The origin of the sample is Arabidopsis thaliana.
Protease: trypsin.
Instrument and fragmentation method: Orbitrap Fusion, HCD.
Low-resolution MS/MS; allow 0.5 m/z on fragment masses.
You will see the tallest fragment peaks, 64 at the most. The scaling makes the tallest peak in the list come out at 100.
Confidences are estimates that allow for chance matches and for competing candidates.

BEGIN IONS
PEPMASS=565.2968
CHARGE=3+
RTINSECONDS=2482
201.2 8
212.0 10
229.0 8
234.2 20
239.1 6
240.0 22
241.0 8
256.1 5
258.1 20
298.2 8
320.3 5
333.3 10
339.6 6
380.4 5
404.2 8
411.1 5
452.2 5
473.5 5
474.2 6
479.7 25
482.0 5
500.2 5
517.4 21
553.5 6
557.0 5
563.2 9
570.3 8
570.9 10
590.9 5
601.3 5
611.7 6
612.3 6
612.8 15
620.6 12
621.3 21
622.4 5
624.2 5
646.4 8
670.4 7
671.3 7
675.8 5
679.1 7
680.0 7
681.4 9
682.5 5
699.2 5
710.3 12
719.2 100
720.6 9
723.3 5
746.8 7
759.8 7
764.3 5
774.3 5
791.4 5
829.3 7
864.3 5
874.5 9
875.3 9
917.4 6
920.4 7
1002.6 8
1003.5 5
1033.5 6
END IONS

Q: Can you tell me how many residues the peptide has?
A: Residues: 15.

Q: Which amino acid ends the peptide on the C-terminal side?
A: Residue: lysine (K).

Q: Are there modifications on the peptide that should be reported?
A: No modifications to list.

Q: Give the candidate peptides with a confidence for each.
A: EQPVTHQDLELAVSK (99%)

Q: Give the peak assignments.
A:
* 234.2 = y2
* 258.1 = b2
* 333.3 = y3
* 380.4 = y7(2+)
* 404.2 = y4
* 479.7 = y13(3+)
* 517.4 = y5
* 570.3 = y10(2+)
* 621.3 = y11(2+)
* 646.4 = y6
* 670.4 = y12(2+)
* 681.4 = b12(2+)
* 719.2 = y13(2+)
* 874.5 = y8
* 917.4 = b8-H2O
* 1002.6 = y9
* 1003.5 = y9+i

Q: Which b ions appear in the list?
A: b2 and b12.

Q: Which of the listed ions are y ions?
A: y2, y3, y4, y5, y6, y7, y8, y9, y10, y11, y12 and y13.

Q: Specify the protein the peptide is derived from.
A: Protein SEEDLING PLASTID DEVELOPMENT 1 (SPD1, F4J3R7), residues 145 to 159; it is shared, with other genes numbering 2.

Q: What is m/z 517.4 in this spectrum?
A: That peak, m/z 517.4, is y5: the last 5 residues (LAVSK), charge 1+.